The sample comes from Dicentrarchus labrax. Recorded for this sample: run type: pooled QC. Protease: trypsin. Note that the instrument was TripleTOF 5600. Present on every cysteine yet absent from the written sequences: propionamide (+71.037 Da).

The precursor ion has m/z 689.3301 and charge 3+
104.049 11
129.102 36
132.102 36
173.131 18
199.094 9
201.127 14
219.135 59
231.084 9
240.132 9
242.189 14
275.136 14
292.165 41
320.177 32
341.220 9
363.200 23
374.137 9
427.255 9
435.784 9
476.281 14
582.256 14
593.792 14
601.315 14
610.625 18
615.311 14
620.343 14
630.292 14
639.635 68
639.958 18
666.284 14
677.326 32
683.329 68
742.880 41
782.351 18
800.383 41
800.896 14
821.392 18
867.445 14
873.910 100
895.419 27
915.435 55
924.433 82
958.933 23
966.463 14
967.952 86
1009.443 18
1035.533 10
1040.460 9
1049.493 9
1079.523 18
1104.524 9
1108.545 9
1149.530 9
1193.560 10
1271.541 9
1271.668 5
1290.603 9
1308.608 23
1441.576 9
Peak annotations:
132.102	y1
201.127	y2-H2O
219.135	y2
275.136	b2-NH3
292.165	b2
320.177	y3
363.200	b3
476.281	b4
593.792	b10²⁺
677.326	b12-NH3²⁺
683.329	precursor-H2O³⁺
742.880	b13²⁺
800.383	b14²⁺
821.392	b7
873.910	b15²⁺
915.435	b16-H2O²⁺
924.433	b16²⁺
958.933	b17-H2O²⁺
967.952	b17²⁺
Candidates:
1. YKAISEELDHALNDM[Oxidation]TSL, 0.50
2. YKAISEELDHALNDM[Oxidation]TSI, 0.50
Measured neutral mass: 2064.968 Da